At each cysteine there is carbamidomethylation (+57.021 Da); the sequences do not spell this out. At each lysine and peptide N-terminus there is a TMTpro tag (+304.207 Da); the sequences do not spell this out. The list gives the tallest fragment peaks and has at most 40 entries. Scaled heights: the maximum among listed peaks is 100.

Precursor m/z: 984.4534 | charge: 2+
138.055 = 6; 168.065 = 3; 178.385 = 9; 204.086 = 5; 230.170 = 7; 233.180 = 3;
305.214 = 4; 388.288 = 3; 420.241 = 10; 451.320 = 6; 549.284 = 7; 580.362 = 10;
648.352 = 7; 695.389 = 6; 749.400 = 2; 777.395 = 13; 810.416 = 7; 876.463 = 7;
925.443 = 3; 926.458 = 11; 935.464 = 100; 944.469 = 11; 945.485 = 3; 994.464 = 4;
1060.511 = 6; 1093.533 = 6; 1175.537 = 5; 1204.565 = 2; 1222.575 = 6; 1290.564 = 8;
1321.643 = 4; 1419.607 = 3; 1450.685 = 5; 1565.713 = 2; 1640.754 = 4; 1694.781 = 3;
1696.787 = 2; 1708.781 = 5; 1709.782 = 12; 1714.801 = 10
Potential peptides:
1) DEVEVS[+79.9663]DDDEK, 0.99
Elemental formula: C66[13C]14H129N14[15N]4O36P; Mass error: +0.9 ppm; Explained intensity: 69%; Backbone bonds with an ion: 10 of 10; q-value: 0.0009; Protein: Myosin light chain kinase, smooth muscle (Mylk, Q6PDN3); Taxon: Mus musculus; Neutral mass: 1966.892 Da
Ion assignments: 451.320 -> y1, 580.362 -> y2, 695.389 -> y3, 810.416 -> y4, 925.443 -> y5, 420.241 -> b1, 549.284 -> b2, 648.352 -> b3, 777.395 -> b4, 876.463 -> b5, 994.464 -> y6-H3PO4, 1093.533 -> y7-H3PO4, 1222.575 -> y8-H3PO4, 1321.643 -> y9-H3PO4, 1450.685 -> y10-H3PO4, 945.485 -> b6-H3PO4, 1060.511 -> b7-H3PO4, 1175.537 -> b8-H3PO4, 1290.564 -> b9-H3PO4, 749.400 -> a4, 935.464 -> precursor-H3PO4(2+), 305.214 -> tag ion

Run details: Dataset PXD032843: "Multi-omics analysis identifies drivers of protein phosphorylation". Sampled organism(s): Mus musculus. Recorded for this sample: strain: Collaborative Cross strains (mixed in multiplex); material: kidney; treatment: fasted 6 hours; extract: Fe-NTA phosphopeptide enrichment; multiplexed samples: male and female mice of 58 Collaborative Cross strains plus pooled reference. Cleaved with trypsin. The data were collected using HCD fragmentation.